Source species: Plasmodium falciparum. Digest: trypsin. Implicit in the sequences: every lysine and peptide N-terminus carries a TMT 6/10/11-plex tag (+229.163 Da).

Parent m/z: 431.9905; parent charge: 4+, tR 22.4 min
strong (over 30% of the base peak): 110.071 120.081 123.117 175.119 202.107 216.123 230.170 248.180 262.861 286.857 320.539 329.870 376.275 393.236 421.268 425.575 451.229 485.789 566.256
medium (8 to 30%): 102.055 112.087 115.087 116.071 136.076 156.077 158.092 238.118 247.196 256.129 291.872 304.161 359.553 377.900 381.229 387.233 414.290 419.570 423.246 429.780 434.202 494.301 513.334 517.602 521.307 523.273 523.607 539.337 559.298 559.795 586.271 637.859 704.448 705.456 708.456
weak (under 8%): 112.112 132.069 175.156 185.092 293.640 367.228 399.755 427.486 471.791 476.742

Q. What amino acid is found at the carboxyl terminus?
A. The residue is arginine (R).

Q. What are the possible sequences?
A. KRDEATDFER - 95%

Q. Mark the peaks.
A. Imm-E at 102.055; Imm-R-NH3 at 112.087; Imm-F at 120.081; y1-NH3 at 158.092; y1 at 175.119; intact tag at 230.170; b3^3+ at 286.857; y2 at 304.161; b4^3+ at 329.870; b6^3+ at 387.233; b3-NH3^2+ at 421.268; b7^3+ at 425.575; parent-H2O^4+ at 427.486; b3^2+ at 429.780; y3 at 451.229; b4-NH3^2+ at 485.789; b4^2+ at 494.301; b5-NH3^2+ at 521.307; y4 at 566.256; b7^2+ at 637.859

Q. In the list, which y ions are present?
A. y1, y2, y3 and y4.

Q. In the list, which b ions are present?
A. b3, b4, b6 and b7.